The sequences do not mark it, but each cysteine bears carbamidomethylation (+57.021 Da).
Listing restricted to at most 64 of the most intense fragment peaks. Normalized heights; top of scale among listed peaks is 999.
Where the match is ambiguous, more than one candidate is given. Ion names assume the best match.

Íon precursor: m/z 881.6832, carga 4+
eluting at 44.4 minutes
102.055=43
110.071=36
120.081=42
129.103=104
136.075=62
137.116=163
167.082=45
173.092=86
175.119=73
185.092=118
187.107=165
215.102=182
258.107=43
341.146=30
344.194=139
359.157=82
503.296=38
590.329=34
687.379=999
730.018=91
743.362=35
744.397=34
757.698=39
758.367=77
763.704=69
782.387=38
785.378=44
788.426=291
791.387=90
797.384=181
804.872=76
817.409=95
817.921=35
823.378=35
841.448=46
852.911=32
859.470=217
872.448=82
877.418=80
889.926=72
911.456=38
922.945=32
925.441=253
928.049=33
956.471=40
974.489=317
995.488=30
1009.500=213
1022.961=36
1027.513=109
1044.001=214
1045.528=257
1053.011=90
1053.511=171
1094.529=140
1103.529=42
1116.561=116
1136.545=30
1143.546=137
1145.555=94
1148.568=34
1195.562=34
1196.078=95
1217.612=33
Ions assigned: {"y1 +R": 175.12, "y5": 503.30, "y6 +S": 590.33, "y7 +P": 687.38, "y7 2+": 344.19, "y8 +T": 788.43, "y9 +A": 859.47, "y10 +D": 974.49, "y11 +A": 1045.53, "y12 +A": 1116.56, "y13 +T": 1217.61, "b2 +N(deam)V": 215.10, "b11": 1143.55, "b16 2+": 804.87, "b18 2+ +LG": 889.93, "b19 2+ +A": 925.44, "b21 2+ +PA": 1009.50, "b22 2+ +S": 1053.01, "b23 2+ +T": 1103.53, "y9-H2O": 841.45, "y10-H2O": 956.47, "y11-H2O": 1027.51, "b17-NH3 2+": 852.91, "b22-H2O 2+": 1044.00, "b23-H2O 2+": 1094.53, "b24-NH3 2+": 1145.56, "b25-H2O 2+": 1195.56, "b25-NH3 2+": 1196.08, "a2": 187.11, "precursor-NH3 4+": 877.42, "internal PS-H2O": 167.08, "internal TA": 173.09, "internal PS": 185.09, "internal AAD": 258.11, "internal TAAD": 359.16, "Imm-H": 110.07, "b22 2+ M+1": 1053.51}
First choice: N(deam)VLSDSRPAMAPGSSHLGAPASTTTAADATPSGSLAR (confidence 0.99)
Modifications: deamidation on N1; Chemical formula: C145H239N45O55S; Source protein: Coronin-1B (CORO1B, Q9BR76); Protein positions: 410-446; Species: Homo sapiens; Neutral mass: 3522.704 Da

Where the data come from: Sample source (organism): Homo sapiens. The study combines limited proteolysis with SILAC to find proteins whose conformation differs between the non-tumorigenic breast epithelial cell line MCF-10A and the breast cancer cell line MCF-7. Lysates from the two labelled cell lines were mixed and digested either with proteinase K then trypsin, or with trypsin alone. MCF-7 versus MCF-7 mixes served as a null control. The sample: strain: MCF-7; material: cell lysate; method: SILAC, Q Exactive; silac pair: MCF-7 vs MCF-7 control. The enzyme used for digestion was trypsin. Acquired with HCD fragmentation.